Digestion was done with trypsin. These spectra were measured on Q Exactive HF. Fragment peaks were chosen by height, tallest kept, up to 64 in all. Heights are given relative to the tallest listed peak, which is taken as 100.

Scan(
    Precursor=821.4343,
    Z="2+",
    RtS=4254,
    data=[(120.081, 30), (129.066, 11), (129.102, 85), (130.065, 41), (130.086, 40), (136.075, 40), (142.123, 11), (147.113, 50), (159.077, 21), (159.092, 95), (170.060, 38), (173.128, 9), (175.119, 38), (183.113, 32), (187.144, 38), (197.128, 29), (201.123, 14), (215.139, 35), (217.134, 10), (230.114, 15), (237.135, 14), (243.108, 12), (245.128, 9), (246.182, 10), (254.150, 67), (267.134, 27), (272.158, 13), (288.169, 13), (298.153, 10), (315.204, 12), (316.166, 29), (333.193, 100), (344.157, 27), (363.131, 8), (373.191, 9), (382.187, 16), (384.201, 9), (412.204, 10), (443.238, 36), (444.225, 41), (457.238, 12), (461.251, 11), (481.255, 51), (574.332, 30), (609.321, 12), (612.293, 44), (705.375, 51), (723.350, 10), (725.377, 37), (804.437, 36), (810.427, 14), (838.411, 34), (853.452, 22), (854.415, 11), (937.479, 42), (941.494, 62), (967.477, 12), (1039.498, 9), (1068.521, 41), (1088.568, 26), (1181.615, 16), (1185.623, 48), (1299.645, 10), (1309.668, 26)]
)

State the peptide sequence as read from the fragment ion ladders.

The neutral mass of the precursor (m/z 821.4343, 2+) is 1640.854 Da.

Starting from water plus a proton (19.018), the y series reads from the C-terminus:
y1 147.113: +128.095 = K
y2 333.193: +186.080 = W
y3 461.251: +128.058 = Q
y4 574.332: +113.081 = L/I
y5 705.375: +131.043 = M
y6 804.437: +99.062 = V
y7 941.494: +137.057 = H
y8 1088.568: +147.074 = F
y9 1185.623: +97.055 = P
Subtracting the last y ion from MH+: 456.24 = a stretch that the mass alone does not identify

b ladder, starting at 1.007 for a proton, read from the N-terminus:
b2 215.139: +214.132 = tentatively L/I + T, order unknown
b3 272.158: +57.019 = G
b5 457.238: +185.080 = tentatively A + N, or G + Q, order unknown
b? 838.411: +381.173 = a stretch that the mass alone does not identify
b? 937.479: +99.068 = V
b? 1068.521: +131.042 = M
b? 1181.615: +113.094 = L/I
b? 1309.668: +128.053 = Q
From the last b ion to the whole peptide (MH+, less water): 314.18 = tentatively K + W, order unknown

These singly charged ions give only part of the sequence: [gap 214.132]G[gap 185.080]PFHVMLQWK. L is written for L/I.

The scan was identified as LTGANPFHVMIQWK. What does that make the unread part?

214.132 Da is LT, whose residues add up to 214.132.
185.080 Da is AN, whose residues add up to 185.080.
Peptide mass: 1640.850 Da (calculated).

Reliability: confident
Fragment ions:
120.081: Imm-F
129.066: internal-GA
129.102: y1-H2O
130.086: y1-NH3
147.113: y1
159.077: internal-TG
159.092: Imm-W
187.144: a2
197.128: b2-H2O
215.139: b2
217.134: internal-PF-CO
230.114: internal-TGA
237.135: internal-HV
243.108: internal-GAN
245.128: internal-PF
254.150: b3-H2O
272.158: b3
316.166: y2-NH3
333.193: y2
344.157: internal-TGAN
373.191: internal-MIQ
382.187: internal-PFH
384.201: internal-FHV
443.238: y3-H2O
444.225: y3-NH3
457.238: b5
461.251: y3
481.255: internal-PFHV
574.332: y4
612.293: internal-PFHVM
705.375: y5
725.377: internal-PFHVMI
804.437: y6
810.427: a8
838.411: b8
937.479: b9
941.494: y7
1068.521: b10
1088.568: y8
1181.615: b11
1185.623: y9
1299.645: y10
1309.668: b12